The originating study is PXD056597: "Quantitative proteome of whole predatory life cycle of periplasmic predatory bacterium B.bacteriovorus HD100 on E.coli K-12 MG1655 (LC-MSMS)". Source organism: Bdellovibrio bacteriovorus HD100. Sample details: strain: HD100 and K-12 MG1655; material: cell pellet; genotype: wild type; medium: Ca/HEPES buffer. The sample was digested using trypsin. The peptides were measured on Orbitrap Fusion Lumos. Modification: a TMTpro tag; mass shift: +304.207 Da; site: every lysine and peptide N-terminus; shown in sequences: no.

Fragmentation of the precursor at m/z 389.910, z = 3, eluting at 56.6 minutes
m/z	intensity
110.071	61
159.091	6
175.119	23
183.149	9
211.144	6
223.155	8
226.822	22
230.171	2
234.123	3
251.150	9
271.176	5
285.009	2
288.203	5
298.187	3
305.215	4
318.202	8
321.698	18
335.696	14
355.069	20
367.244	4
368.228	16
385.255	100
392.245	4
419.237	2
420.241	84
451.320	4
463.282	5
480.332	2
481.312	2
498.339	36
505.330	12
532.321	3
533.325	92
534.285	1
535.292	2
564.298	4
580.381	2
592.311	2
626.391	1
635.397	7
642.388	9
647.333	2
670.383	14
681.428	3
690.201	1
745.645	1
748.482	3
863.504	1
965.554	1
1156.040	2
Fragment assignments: [(175.119, "y1 +R"), (288.203, "y2 +I"), (385.255, "y3 +P"), (498.339, "y4 +I"), (635.397, "y5 +H"), (318.202, "y5++"), (748.482, "y6 +L"), (420.241, "b1 +D"), (533.325, "b2 +L"), (670.383, "b3 +H"), (335.696, "b3++"), (271.176, "y2-NH3"), (367.244, "y3-H2O"), (368.228, "y3-NH3"), (480.332, "y4-H2O"), (481.312, "y4-NH3"), (505.330, "a2"), (642.388, "a3"), (183.149, "int IP-CO"), (211.144, "int IP"), (223.155, "int LH-CO"), (251.150, "int LH"), (110.071, "imm. H"), (305.215, "intact tag")]
ID: DLHIPIR - high
PTMs: only the fixed ones
Theoretical neutral mass: 1166.7096 Da
Matched intensity: 82%
From protein: Uncharacterized protein (Bd0155, Q6MRD3)
Protein positions: 48-54
Organism: Bdellovibrio bacteriovorus
Precursor neutral mass: 1166.708 Da
Order not shown by the fragments: none